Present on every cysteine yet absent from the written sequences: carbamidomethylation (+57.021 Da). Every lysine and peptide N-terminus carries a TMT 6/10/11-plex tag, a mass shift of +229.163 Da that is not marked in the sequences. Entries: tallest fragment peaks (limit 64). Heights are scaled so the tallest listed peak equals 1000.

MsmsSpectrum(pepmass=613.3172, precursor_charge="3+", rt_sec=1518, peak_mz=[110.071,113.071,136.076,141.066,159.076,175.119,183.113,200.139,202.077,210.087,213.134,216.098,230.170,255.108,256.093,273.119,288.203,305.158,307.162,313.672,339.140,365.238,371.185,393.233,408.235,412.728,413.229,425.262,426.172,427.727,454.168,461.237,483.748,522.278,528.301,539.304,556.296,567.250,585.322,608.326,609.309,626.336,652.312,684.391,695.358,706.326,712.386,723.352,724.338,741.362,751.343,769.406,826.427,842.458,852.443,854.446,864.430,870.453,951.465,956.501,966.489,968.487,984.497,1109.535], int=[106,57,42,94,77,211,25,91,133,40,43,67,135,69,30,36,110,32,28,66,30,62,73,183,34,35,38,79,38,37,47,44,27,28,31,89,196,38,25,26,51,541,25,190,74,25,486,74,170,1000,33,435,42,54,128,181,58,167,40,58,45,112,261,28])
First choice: YYGVGTNIN(deam)SNHLR
Probability: 0.99
Mods: deamidation on N9 | Mass error: -1.3 ppm | Explained intensity: 87% | Backbone bonds with an ion: 12 of 13 | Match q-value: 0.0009 | Measured neutral mass: 1836.930 Da
Fragment annotation:
mz,ion
110.071,imm(H)
136.076,imm(Y)
141.066,int(GT-H2O)
159.076,int(GT)
175.119,y1
213.134,y3++
216.098,int(TN)
230.170,intact tag
255.108,int(GTN-H2O)
273.119,int(GTN)
288.203,y2
305.158,y5-NH3++
313.672,y5++
339.140,int(SNH)
365.238,a1
371.185,y6++
393.233,b1
408.235,y3-NH3
425.262,y3
427.727,y7++
454.168,int(N(deam)SNH)
522.278,y4-NH3
528.301,a2
539.304,y4
556.296,b2
585.322,a3
608.326,y5-H2O
609.309,y5-NH3
626.336,y5
684.391,a4
712.386,b4
723.352,y13++
724.338,y6-NH3
741.362,y6
769.406,b5
842.458,a6
852.443,b6-H2O
854.446,y7
870.453,b6
951.465,y8-NH3
956.501,a7
966.489,b7-H2O
968.487,y8
984.497,b7
1109.535,y10-NH3

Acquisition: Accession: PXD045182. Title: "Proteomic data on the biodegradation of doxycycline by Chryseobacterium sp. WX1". Source organism: Chryseobacterium sp. P567. Recorded for this sample: strain: WX1; material: cells; time: 24 h; medium: doxycycline degradation medium. The digesting enzyme was trypsin. Acquisition: HCD on Orbitrap Exploris 480.